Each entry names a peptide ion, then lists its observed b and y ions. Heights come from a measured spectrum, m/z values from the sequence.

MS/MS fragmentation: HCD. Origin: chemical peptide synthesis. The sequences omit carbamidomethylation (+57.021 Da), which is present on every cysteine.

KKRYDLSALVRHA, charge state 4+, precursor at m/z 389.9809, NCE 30
  129.10 , 29.0 (b2(2+))
  227.11 , 12.0 (y2)
  241.65 , 6.0 (y4(2+))
  298.19 , 17.0 (y5(2+))
  333.71 , 10.0 (y6(2+))
  346.20 , 7.0 (b5(2+))
  377.22 , 16.0 (y7(2+))
  382.21 , 6.0 (y10(3+))
  383.21 , 42.0 (y3)
  402.74 , 5.0 (b6(2+))
  433.76 , 5.0 (y8(2+))
  434.24 , 3.0 (y11(3+))
  444.27 , 5.0 (b11(3+))
  446.26 , 15.0 (b7(2+))
  476.94 , 41.0 (y12(3+))
  481.77 , 25.0 (b8(2+))
  482.28 , 100.0 (y4)
  489.96 , 4.0 (b12(3+))
  538.32 , 6.0 (b9(2+))
  595.37 , 37.0 (y5)
  665.90 , 6.0 (b11(2+))
  666.40 , 28.0 (y6)
  691.39 , 4.0 (b5)
  753.44 , 13.0 (y7)

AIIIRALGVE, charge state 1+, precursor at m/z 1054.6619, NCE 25
  298.21 , 18.0 (b3)
  567.40 , 54.0 (b5)
  638.43 , 12.0 (b6)
  751.52 , 19.0 (b7)
  907.61 , 100.0 (b9)

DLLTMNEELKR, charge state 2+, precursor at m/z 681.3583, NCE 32
  175.12 , 45.0 (y1)
  229.12 , 65.0 (b2)
  342.20 , 14.0 (b3)
  416.30 , 7.0 (y3)
  443.25 , 12.0 (b4)
  460.24 , 8.0 (y7(2+))
  510.76 , 27.0 (y8(2+))
  545.34 , 11.0 (y4)
  567.30 , 21.0 (y9(2+))
  674.38 , 13.0 (y5)
  788.43 , 52.0 (y6)
  919.47 , 56.0 (y7)
  1020.51 , 100.0 (y8)
  1133.60 , 25.0 (y9)

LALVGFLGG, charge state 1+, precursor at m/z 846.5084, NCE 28
  185.13 , 8.0 (b2)
  246.14 , 21.0 (y3)
  298.21 , 53.0 (b3)
  393.21 , 13.0 (y4)
  397.28 , 37.0 (b4)
  450.23 , 28.0 (y5)
  454.30 , 24.0 (b5)
  549.30 , 36.0 (y6)
  601.37 , 100.0 (b6)
  662.39 , 15.0 (y7)
  714.45 , 29.0 (b7)
  771.48 , 4.0 (b8)

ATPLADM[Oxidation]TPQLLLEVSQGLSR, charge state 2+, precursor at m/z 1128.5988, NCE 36
  173.09 , 1.0 (b2)
  175.12 , 9.0 (y1)
  262.15 , 8.0 (y2)
  270.14 , 6.0 (b3)
  375.24 , 2.0 (y3)
  383.23 , 5.0 (b4)
  432.26 , 15.0 (y4)
  560.32 , 6.0 (y5)
  569.29 , 2.0 (b6)
  647.35 , 33.0 (y6)
  716.33 , 2.0 (b7)
  720.41 , 2.0 (y13(2+))
  746.42 , 29.0 (y7)
  817.38 , 2.0 (b8)
  875.46 , 30.0 (y8)
  988.54 , 34.0 (y9)
  1101.63 , 29.0 (y10)
  1214.71 , 14.0 (y11)
  1342.77 , 7.0 (y12)
  1439.82 , 100.0 (y13)
  1540.87 , 16.0 (y14)
  1687.90 , 2.0 (y15)
  1873.97 , 2.0 (y17)

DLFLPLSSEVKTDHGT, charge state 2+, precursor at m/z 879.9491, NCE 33
  120.07 , 3.0 (y1)
  229.12 , 92.0 (b2)
  314.15 , 13.0 (y3)
  376.19 , 100.0 (b3)
  429.17 , 6.0 (y4)
  489.27 , 5.0 (b4)
  530.22 , 10.0 (y5)
  530.75 , 5.0 (y10(2+))
  586.32 , 5.0 (b5)
  587.29 , 5.0 (y11(2+))
  635.82 , 32.0 (y12(2+))
  658.32 , 18.0 (y6)
  692.36 , 7.0 (y13(2+))
  757.38 , 11.0 (y7)
  822.44 , 2.0 (y15(2+))
  886.43 , 5.0 (y8)
  973.46 , 8.0 (y9)
  1060.49 , 21.0 (y10)
  1173.57 , 7.0 (y11)
  1270.63 , 61.0 (y12)

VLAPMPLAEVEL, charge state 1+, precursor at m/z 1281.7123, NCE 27
  381.25 , 15.0 (b4)
  609.34 , 20.0 (b6)
  722.43 , 41.0 (b7)
  770.43 , 100.0 (y7)
  793.46 , 36.0 (b8)
  922.51 , 34.0 (b9)
  998.52 , 72.0 (y9)
  1021.58 , 35.0 (b10)
  1069.56 , 43.0 (y10)
  1150.62 , 23.0 (b11)

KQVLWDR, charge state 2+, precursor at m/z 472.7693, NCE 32
  175.12 , 39.0 (y1)
  257.16 , 6.0 (b2)
  290.15 , 8.0 (y2)
  356.23 , 8.0 (b3)
  476.23 , 23.0 (y3)
  589.31 , 54.0 (y4)
  688.38 , 100.0 (y5)
  816.44 , 88.0 (y6)

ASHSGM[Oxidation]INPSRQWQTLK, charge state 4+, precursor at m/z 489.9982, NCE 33
  147.11 , 18.0 (y1)
  159.08 , 1.0 (b2)
  260.20 , 9.0 (y2)
  294.12 , 9.0 (b6(2+))
  296.14 , 4.0 (b3)
  361.24 , 8.0 (y3)
  381.88 , 11.0 (y9(3+))
  383.17 , 3.0 (b4)
  440.19 , 10.0 (b5)
  489.30 , 3.0 (y4)
  490.23 , 10.0 (b13(3+))
  523.79 , 7.0 (y8(2+))
  572.32 , 100.0 (y9(2+))
  587.22 , 49.0 (b6)
  629.34 , 15.0 (y10(2+))
  685.88 , 3.0 (y11(2+))
  700.31 , 10.0 (b7)